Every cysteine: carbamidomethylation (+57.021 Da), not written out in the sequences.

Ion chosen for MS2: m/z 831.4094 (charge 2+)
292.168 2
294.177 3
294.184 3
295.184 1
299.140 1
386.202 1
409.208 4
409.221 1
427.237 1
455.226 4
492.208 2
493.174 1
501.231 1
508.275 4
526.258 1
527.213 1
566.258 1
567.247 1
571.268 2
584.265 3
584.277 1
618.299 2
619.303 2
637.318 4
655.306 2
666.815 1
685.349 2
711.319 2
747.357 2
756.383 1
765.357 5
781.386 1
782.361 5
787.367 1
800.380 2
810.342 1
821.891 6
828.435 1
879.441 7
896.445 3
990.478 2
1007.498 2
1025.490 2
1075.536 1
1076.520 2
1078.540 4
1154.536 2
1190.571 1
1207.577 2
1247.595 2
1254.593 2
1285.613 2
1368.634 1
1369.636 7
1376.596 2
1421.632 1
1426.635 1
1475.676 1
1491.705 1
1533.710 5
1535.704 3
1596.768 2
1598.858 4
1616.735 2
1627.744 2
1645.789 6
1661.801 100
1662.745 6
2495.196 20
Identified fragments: y2 (294.184); y3 (409.208); y4 (508.275); y5 (637.318); y7 (879.441); y8 (1007.498); y9 (1078.540); y10 (1207.577); y12 (1533.710); b2 (292.168); b3 (455.226); b4 (584.277); b5 (655.306); b7 (896.445); b8 (1025.490); b9 (1154.536); b11 (1368.634); y5-H2O (619.303); y8-NH3 (990.478); y10-NH3 (1190.571); b4-H2O (566.258); b4-NH3 (567.247); b6-H2O (765.357); b10-H2O^2+ (618.299); a3 (427.237); p (1661.801); internal YEAQ (492.208); internal YYEA (527.213)
Rank 1: KYYEAQLEEVDFK
Match confidence: near certain, 99%
Matched intensity: 61%
Bonds covered: 11 of 12
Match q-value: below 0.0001

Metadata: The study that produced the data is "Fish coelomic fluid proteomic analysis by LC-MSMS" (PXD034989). Enzymatic digestion was performed using trypsin. Run on timsTOF Pro.